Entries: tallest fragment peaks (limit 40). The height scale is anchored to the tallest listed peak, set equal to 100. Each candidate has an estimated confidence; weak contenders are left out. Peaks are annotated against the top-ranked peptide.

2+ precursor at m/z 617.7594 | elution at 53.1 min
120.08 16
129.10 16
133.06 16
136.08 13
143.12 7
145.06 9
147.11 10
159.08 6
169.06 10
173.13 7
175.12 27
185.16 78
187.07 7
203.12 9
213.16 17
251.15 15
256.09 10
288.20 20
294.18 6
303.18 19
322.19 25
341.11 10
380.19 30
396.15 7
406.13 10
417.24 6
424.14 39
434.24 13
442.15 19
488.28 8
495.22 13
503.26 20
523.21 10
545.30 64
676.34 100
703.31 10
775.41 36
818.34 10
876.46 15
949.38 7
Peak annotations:
  120.08 Imm-F
  145.06 a2
  175.12 y1
  322.19 y2
  703.31 y5
  818.34 y6
  949.38 y7
Putative IDs: {"N[Deamidated]GLMDHEDFR": "fair, 80%"}

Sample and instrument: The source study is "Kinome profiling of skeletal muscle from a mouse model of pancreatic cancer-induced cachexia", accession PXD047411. The sample derives from Mus musculus. Sample conditions: strain: C57BL/6J; material: quadriceps muscle; extract: multiplexed kinase inhibitor bead enrichment. Protease used: trypsin. The mass spectrometer used was Q Exactive HF, with HCD as the fragmentation method.